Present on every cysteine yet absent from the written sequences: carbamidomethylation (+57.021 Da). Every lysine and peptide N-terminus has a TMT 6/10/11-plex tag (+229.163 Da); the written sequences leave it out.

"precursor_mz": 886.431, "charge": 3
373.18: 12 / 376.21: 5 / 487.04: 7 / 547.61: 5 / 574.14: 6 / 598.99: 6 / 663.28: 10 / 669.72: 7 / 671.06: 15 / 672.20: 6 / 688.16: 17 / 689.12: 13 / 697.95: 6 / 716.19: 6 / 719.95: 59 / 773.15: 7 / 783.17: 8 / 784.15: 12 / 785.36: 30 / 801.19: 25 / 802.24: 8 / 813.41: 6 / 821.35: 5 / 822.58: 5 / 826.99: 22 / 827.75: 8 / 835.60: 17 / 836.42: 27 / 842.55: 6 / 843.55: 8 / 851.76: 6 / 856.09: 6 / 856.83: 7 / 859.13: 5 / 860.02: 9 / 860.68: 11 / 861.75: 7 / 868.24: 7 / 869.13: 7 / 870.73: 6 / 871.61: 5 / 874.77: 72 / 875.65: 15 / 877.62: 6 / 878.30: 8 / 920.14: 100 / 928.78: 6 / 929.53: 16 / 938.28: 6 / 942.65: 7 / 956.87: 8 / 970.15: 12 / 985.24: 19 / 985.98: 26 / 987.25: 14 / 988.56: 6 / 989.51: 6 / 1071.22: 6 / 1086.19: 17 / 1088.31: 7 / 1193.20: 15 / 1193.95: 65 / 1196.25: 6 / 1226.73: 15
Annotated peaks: 487.04 -> y4, 574.14 -> y5, 663.28 -> b9 2+, 671.06 -> y6-NH3, 672.20 -> y6-NH3 M+1, 688.16 -> y6, 719.95 -> b10 2+, 783.17 -> y7-H2O, 784.15 -> b4, 785.36 -> b11 2+, 801.19 -> y7, 802.24 -> y7 M+1, 826.99 -> b12-H2O 2+, 835.60 -> b12 2+, 920.14 -> b13-H2O 2+, 985.24 -> b14 2+, 987.25 -> y8, 1086.19 -> b16 2+, 1088.31 -> y9, 1193.95 -> b18 2+, 1196.25 -> b8
Top hit: EFYDPDTVELMTWINSNTPR
Reliability: 99%
Modified residues: only the fixed ones; Elemental formula: C116[13C]4H178N27[15N]O38S; Theoretical neutral mass: 2656.2682 Da; Intensity explained: 52%; From protein: Protein C-mannosyl-transferase DPY19L3 (Dpy19l3, Q71B07); Residues whose order the peaks leave open: E1-D4, P5-V8, N17-T18, P19-R20

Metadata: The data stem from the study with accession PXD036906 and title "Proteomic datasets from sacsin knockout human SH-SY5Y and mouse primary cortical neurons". Material from Mus musculus was analysed. Protease: trypsin. These are CID spectra. Fragments were measured at unit resolution, so match them within 0.5 m/z.